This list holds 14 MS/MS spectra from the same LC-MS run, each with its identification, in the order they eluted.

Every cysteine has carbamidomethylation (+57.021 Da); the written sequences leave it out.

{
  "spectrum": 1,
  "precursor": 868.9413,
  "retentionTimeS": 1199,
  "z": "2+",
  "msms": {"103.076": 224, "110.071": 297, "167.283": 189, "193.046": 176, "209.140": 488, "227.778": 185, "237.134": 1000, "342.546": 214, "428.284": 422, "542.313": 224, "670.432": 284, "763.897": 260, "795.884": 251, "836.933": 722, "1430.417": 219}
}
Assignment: HVSDDM[Oxidation]KTHKNPALK (very likely, 90%)
Bond coverage: 4 of 14 | Protein's organism: Homo sapiens
Interpreted peaks: y(4) 428.284 | y(6) 670.432 | b(2) 237.134 | b(14)^2 795.884 | a(2) 209.140 | immonium H 110.071

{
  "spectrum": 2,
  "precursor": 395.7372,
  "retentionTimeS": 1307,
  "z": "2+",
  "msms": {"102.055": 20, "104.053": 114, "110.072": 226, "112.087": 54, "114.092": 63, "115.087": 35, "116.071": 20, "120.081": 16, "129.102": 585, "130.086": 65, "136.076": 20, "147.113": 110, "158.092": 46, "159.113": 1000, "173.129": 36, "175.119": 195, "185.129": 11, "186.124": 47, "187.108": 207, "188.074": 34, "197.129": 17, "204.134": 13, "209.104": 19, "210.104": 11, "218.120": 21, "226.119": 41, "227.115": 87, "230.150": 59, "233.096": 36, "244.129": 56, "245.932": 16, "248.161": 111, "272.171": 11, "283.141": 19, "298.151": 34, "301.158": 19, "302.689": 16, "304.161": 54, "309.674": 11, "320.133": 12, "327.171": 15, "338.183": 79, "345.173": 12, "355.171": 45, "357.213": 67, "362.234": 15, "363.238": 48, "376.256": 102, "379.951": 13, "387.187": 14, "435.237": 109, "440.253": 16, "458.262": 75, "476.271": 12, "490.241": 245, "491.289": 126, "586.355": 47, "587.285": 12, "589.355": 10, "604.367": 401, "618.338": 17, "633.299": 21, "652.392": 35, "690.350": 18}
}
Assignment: SVLDKTK (very likely, 95%)
Bond coverage: 4 of 6 | Protein's organism: Homo sapiens
Interpreted peaks: y(1) 147.113 | y(2) 248.161 | y(3) 376.256 | y(5) 604.367 | y(5)^2 302.689 | b(2) 187.108 | y(1)-18 129.102 | y(1)-17 130.086 | y(2)-18 230.150 | y(5)-18 586.355 | a(2) 159.113 | DK internal 244.129 | LDK internal 357.213 | LDKT internal 458.262

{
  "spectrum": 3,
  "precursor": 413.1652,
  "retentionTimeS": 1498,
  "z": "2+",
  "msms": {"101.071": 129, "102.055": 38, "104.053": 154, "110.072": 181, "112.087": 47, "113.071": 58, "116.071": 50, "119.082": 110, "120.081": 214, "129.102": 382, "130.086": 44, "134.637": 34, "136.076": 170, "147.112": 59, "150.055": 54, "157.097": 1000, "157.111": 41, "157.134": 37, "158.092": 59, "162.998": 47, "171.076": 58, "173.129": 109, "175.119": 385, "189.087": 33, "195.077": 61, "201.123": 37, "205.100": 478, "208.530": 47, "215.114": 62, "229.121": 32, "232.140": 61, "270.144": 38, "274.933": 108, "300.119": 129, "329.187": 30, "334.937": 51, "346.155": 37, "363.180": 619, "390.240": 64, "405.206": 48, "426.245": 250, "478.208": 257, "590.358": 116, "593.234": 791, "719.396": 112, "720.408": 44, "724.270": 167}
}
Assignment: TMDDMGR (near certain, 99%)
Bond coverage: 6 of 6 | Protein's organism: Homo sapiens
Interpreted peaks: y(1) 175.119 | y(2) 232.140 | y(3) 363.180 | y(4) 478.208 | y(5) 593.234 | y(6) 724.270 | y(1)-17 158.092 | y(2)-17 215.114 | y(3)-17 346.155 | a(2) 205.100 | immonium M 104.053 | immonium R-17 112.087

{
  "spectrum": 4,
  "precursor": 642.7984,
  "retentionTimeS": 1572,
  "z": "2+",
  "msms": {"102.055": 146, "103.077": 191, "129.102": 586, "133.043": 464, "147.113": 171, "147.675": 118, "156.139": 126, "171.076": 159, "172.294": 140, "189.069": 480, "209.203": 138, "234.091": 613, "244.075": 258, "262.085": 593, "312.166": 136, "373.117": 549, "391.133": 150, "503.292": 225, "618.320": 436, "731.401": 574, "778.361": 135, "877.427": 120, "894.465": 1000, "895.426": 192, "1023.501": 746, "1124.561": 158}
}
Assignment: CTEYLDRAEK (near certain, 99%)
Bond coverage: 7 of 9 | Protein's organism: Homo sapiens
Interpreted peaks: y(1) 147.113 | y(4) 503.292 | y(5) 618.320 | y(6) 731.401 | y(7) 894.465 | y(8) 1023.501 | y(9) 1124.561 | b(2) 262.085 | b(3) 391.133 | y(1)-18 129.102 | y(7)-17 877.427 | b(2)-18 244.075 | b(3)-18 373.117 | a(1) 133.043 | a(2) 234.091 | immonium E 102.055

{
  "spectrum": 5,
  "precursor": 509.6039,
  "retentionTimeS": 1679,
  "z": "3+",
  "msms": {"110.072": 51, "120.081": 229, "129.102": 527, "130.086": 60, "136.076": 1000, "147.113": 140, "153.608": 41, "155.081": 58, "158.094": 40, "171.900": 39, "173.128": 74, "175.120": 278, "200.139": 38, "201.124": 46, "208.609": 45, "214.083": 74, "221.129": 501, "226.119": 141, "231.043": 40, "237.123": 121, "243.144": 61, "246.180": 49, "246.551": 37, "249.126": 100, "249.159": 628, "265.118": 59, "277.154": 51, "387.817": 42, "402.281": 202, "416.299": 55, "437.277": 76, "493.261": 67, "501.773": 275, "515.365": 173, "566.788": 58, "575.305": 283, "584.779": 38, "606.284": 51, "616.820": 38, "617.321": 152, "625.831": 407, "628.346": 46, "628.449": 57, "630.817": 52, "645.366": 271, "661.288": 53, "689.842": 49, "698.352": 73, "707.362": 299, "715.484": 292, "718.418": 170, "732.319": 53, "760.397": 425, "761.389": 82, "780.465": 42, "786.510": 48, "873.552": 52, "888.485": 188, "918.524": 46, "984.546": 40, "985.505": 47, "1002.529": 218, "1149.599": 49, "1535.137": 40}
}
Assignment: IYTFNKDQDRVK (near certain, 99%)
Bond coverage: 10 of 11 | Protein's organism: Homo sapiens
Interpreted peaks: y(1) 147.113 | y(2) 246.180 | y(3) 402.281 | y(5) 645.366 | y(6) 760.397 | y(7) 888.485 | y(8) 1002.529 | y(8)^2 501.773 | y(9) 1149.599 | y(9)^2 575.305 | y(10)^2 625.831 | y(11)^2 707.362 | b(2) 277.154 | y(1)-18 129.102 | y(1)-17 130.086 | y(5)-17 628.346 | y(8)-17 985.505 | y(8)-17^2 493.261 | y(9)-17^2 566.788 | y(10)-18^2 616.820 | y(10)-17^2 617.321 | y(11)-18^2 698.352 | a(2) 249.159 | YT-28 internal 237.123 | NK internal 243.144 | YT internal 265.118 | immonium F 120.081 | immonium Y 136.076

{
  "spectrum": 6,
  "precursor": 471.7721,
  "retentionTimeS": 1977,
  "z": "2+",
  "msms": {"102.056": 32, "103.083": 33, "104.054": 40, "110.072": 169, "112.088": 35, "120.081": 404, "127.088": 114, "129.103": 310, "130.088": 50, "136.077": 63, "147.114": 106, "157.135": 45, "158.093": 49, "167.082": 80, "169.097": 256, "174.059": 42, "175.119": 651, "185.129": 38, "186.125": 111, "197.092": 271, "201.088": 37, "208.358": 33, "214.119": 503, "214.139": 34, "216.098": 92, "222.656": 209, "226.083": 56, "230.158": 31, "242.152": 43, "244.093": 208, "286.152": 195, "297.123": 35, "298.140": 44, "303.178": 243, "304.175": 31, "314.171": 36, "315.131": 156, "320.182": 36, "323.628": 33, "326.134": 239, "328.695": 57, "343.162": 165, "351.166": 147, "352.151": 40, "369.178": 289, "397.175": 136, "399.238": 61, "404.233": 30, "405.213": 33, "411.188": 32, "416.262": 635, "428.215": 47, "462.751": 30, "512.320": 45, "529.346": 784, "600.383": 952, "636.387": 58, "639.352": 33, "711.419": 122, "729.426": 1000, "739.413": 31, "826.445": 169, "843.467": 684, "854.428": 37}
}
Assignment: VNEALLQR (near certain, 99%)
Bond coverage: 7 of 7 | Protein's organism: Homo sapiens
Interpreted peaks: y(1) 175.119 | y(2) 303.178 | y(3) 416.262 | y(4) 529.346 | y(5) 600.383 | y(6) 729.426 | y(7) 843.467 | b(2) 214.119 | b(3) 343.162 | y(1)-17 158.093 | y(2)-17 286.152 | y(3)-17 399.238 | y(4)-17 512.320 | y(6)-18 711.419 | y(7)-17 826.445 | b(2)-17 197.092 | b(3)-17 326.134 | b(4)-17 397.175 | a(2) 186.125 | AL-28 internal 157.135 | AL internal 185.129 | EA internal 201.088 | NE-28 internal 216.098 | NE-18 internal 226.083 | LQ internal 242.152 | NE internal 244.093 | EAL internal 314.171 | NEA internal 315.131 | NEAL internal 428.215 | immonium E 102.056 | immonium R-17 112.088

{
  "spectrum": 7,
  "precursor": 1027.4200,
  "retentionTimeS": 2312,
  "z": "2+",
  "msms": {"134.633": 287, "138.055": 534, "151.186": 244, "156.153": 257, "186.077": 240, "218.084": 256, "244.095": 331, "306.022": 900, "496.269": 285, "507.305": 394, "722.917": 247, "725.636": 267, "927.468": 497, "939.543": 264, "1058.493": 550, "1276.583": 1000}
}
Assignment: ADGESCSASMMYQEGKFR (very likely, 90%)
Bond coverage: 4 of 17 | Protein's organism: Homo sapiens
Interpreted peaks: y(4) 507.305 | y(7) 927.468 | y(10) 1276.583 | b(3) 244.095

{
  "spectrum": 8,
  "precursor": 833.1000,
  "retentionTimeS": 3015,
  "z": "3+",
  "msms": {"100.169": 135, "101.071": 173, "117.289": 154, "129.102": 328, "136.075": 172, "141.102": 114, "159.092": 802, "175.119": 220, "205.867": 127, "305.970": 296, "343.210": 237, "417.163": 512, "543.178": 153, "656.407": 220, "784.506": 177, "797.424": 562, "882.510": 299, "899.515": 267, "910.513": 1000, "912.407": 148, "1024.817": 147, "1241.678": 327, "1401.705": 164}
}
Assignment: RALAEGAQIWCGEGVDKLSLPAR (very likely, 90%)
Bond coverage: 9 of 22 | Protein's organism: Homo sapiens
Interpreted peaks: y(1) 175.119 | y(3) 343.210 | y(6) 656.407 | y(7) 784.506 | y(8) 899.515 | y(12) 1241.678 | y(13) 1401.705 | b(8) 797.424 | b(9) 910.513 | y(8)-17 882.510 | immonium Q 101.071 | immonium W 159.092

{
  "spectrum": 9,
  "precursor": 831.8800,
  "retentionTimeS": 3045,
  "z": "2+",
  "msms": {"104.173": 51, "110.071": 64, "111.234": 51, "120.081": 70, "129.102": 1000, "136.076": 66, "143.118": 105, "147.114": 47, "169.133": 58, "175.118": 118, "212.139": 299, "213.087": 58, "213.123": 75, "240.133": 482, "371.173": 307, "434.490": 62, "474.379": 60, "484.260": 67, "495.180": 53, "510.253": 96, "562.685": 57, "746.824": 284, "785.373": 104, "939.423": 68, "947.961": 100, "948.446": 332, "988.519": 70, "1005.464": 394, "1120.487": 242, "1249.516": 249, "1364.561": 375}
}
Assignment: GIKDEDGYFQFMGR (near certain, 99%)
Bond coverage: 9 of 13
Interpreted peaks: y(1) 175.118 | y(4) 510.253 | y(6) 785.373 | y(7) 948.446 | y(8) 1005.464 | y(9) 1120.487 | y(10) 1249.516 | y(11) 1364.561 | y(12)^2 746.824 | a(2) 143.118 | immonium F 120.081 | immonium Y 136.076

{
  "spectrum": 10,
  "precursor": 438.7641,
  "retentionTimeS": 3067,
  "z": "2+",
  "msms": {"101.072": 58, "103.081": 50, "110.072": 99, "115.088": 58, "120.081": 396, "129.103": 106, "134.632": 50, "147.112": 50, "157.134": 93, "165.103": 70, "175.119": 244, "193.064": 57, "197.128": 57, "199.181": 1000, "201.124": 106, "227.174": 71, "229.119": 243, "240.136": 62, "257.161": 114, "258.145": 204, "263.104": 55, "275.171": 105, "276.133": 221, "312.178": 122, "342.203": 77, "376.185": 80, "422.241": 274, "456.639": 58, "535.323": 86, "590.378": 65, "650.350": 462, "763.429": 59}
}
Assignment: LIDIFQK (near certain, 99%)
Bond coverage: 6 of 6 | Protein's organism: Homo sapiens
Interpreted peaks: y(1) 147.112 | y(2) 275.171 | y(3) 422.241 | y(4) 535.323 | y(5) 650.350 | y(6) 763.429 | b(2) 227.174 | b(3) 342.203 | y(1)-18 129.103 | y(2)-18 257.161 | y(2)-17 258.145 | a(2) 199.181 | ID-28 internal 201.124 | ID internal 229.119 | FQ internal 276.133 | DIF internal 376.185 | immonium Q 101.072 | immonium F 120.081

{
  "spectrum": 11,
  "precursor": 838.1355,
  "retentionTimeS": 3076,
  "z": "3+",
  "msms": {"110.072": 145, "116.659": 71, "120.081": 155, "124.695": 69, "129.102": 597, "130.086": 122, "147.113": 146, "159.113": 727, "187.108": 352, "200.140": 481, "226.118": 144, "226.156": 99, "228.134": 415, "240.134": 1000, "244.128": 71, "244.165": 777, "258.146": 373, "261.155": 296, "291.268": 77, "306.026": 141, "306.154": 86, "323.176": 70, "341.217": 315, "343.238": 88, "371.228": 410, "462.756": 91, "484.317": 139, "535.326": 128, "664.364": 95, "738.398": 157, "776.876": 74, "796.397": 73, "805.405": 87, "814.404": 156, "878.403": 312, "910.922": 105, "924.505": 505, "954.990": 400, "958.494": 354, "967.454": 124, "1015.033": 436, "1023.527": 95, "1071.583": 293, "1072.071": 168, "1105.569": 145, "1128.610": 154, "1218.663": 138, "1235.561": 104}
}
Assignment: GTVIIIANHGDRIDIPPGAVLENK (very likely, 90%)
Bond coverage: 8 of 23 | Protein's organism: Homo sapiens
Interpreted peaks: y(1) 147.113 | y(2) 261.155 | y(9) 924.505 | y(9)^2 462.756 | y(18)^2 958.494 | y(19)^2 1015.033 | y(20)^2 1071.583 | b(3) 258.146 | b(4) 371.228 | b(5) 484.317 | b(14)^2 738.398 | y(1)-18 129.102 | y(1)-17 130.086 | y(2)-17 244.128 | b(3)-18 240.134 | PGA internal 226.118 | GAV internal 228.134 | GAVL internal 341.217 | PPGAVL internal 535.326 | immonium H 110.072

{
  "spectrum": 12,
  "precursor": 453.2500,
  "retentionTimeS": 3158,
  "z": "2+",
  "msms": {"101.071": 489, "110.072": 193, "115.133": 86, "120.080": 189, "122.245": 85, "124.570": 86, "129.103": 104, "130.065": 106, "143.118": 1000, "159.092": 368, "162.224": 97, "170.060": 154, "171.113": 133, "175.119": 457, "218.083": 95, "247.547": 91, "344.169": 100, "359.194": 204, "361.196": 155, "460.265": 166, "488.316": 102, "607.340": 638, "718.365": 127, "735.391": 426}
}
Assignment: GLQFVWR (very likely, 90%)
Bond coverage: 5 of 6 | Protein's organism: Homo sapiens
Interpreted peaks: y(1) 175.119 | y(2) 361.196 | y(3) 460.265 | y(4) 607.340 | y(5) 735.391 | b(2) 171.113 | y(2)-17 344.169 | y(5)-17 718.365 | a(2) 143.118 | immonium Q 101.071 | immonium F 120.080 | immonium W 159.092

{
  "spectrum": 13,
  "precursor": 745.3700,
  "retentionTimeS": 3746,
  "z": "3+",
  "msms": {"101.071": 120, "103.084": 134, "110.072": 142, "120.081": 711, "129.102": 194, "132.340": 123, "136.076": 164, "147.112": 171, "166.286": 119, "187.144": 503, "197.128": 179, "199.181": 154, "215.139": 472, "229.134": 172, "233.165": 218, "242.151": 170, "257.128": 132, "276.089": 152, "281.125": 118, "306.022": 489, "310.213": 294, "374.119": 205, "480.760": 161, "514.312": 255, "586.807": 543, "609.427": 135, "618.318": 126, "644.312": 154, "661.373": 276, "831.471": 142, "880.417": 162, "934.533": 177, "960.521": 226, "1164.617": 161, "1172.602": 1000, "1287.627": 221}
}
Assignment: LTIFDEEVDPDEGLFGPGRK (very likely, 90%)
Bond coverage: 9 of 19 | Protein's organism: Homo sapiens
Interpreted peaks: y(1) 147.112 | y(5) 514.312 | y(6) 661.373 | y(8) 831.471 | y(9) 960.521 | y(9)^2 480.760 | y(11) 1172.602 | y(11)^2 586.807 | y(12) 1287.627 | y(12)^2 644.312 | y(16)^2 880.417 | b(2) 215.139 | y(1)-18 129.102 | b(2)-18 197.128 | b(3)-18 310.213 | a(2) 187.144 | DEE internal 374.119 | immonium F 120.081

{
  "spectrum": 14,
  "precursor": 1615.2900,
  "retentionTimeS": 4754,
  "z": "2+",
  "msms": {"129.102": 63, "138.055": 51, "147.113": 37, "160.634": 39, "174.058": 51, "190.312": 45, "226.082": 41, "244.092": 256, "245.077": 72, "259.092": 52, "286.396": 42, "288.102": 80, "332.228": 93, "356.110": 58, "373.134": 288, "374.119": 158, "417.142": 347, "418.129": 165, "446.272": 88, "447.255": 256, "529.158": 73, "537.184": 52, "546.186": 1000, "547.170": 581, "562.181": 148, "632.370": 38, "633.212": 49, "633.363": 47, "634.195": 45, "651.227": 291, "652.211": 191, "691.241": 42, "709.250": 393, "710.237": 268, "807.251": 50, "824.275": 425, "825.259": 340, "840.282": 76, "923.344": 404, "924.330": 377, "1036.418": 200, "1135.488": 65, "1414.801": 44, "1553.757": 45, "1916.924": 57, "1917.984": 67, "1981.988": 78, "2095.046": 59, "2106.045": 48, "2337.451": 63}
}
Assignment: [Acetyl]-MDEEYDVIVLGTGLTECILSGIM[Oxidation]SVNGKK (very likely, 90%)
Bond coverage: 10 of 28 | Protein's organism: Homo sapiens
Interpreted peaks: y(1) 147.113 | y(3) 332.228 | y(4) 446.272 | y(6) 632.370 | b(1) 174.058 | b(3) 418.129 | b(4) 547.170 | b(5) 710.237 | b(6) 825.259 | b(7) 924.330 | y(1)-18 129.102 | b(4)-18 529.158 | b(6)-18 807.251 | DEE-18 internal 356.110 | DEE internal 374.119 | DEEY internal 537.184

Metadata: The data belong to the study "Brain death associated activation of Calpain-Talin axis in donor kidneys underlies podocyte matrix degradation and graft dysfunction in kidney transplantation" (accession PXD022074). The sample comes from Homo sapiens. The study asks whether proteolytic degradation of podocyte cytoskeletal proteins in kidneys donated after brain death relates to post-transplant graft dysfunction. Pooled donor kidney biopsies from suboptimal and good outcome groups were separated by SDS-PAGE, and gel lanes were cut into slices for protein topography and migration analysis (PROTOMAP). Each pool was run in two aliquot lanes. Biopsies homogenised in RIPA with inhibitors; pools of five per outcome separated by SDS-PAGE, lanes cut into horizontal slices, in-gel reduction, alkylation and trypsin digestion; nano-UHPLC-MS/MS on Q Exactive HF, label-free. The sample: run type: fraction series; material: kidney cortex biopsy, pooled; fraction: gel slice 13. Proteolytic enzyme: trypsin. MS instrument: Q Exactive HF.